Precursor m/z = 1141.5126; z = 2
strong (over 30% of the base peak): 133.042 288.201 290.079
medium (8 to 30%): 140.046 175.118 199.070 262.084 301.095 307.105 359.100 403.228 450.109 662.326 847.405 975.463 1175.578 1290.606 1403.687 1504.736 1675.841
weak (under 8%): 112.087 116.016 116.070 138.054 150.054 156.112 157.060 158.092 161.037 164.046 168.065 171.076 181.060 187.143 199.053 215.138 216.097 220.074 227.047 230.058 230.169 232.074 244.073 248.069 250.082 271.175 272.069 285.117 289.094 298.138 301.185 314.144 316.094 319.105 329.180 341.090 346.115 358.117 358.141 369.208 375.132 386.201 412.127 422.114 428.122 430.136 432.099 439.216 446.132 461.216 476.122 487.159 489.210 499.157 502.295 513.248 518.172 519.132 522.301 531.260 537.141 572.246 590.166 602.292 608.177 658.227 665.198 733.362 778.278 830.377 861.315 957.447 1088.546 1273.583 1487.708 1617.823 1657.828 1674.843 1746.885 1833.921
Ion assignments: 175.118 -> y1 +R | 288.201 -> y2 +L | 403.228 -> y3 +D | 502.295 -> y4 +V | 662.326 -> y5 +C[Carbamidomethyl] | 733.362 -> y6 +A | 847.405 -> y7 +N | 975.463 -> y8 +Q | 1088.546 -> y9 +I | 1175.578 -> y10 +S | 1290.606 -> y11 +D | 1403.687 -> y12 +L | 1504.736 -> y13 +T | 1617.823 -> y14 +L | 1674.843 -> y15 +G | 290.079 -> b2 +C[Carbamidomethyl]E | 450.109 -> b3 +C[Carbamidomethyl] | 537.141 -> b4 +S | 608.177 -> b5 +A | 665.198 -> b6 +G | 778.278 -> b7 +L | 158.092 -> y1-NH3 | 271.175 -> y2-NH3 | 386.201 -> y3-NH3 | 830.377 -> y7-NH3 | 957.447 -> y8-H2O | 1273.583 -> y11-NH3 | 1487.708 -> y13-NH3 | 272.069 -> b2-H2O | 432.099 -> b3-H2O | 519.132 -> b4-H2O | 590.166 -> b5-H2O | 861.315 -> b8-H2O | 133.042 -> a1 | 262.084 -> a2 | 422.114 -> a3 | 187.143 -> int(LT-CO) | 215.138 -> int(LT) | 216.097 -> int(SAG) | 220.074 -> int(C[Carbamidomethyl]S-CO) | 230.058 -> int(C[Carbamidomethyl]S-H2O) | 232.074 -> int(AC[Carbamidomethyl]) | 248.069 -> int(C[Carbamidomethyl]S) | 301.095 -> int(C[Carbamidomethyl]SA-H2O) | 314.144 -> int(QNA) | 319.105 -> int(C[Carbamidomethyl]SA) | 329.180 -> int(SIQ) | 346.115 -> int(NAC[Carbamidomethyl]) | 375.132 -> int(C[Carbamidomethyl]VD) | 112.087 -> Imm-R-NH3
First choice: C[Carbamidomethyl]EC[Carbamidomethyl]SAGLTLDSIQNAC[Carbamidomethyl]VDLR (0.99)
PTMs: carbamidomethylation on C1, carbamidomethylation on C3 and carbamidomethylation on C16 | Molecular formula: C90H152N28O35S3 | Explained intensity: 71% | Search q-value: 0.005 | Protein: Uncharacterized protein (NEMVEDRAFT_v1g224395, A7TA59) | Observed mass: 2281.011 Da

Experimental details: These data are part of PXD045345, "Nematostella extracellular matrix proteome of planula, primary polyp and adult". Material from Nematostella vectensis was analysed. Enzyme: trypsin. These spectra were measured on Q Exactive.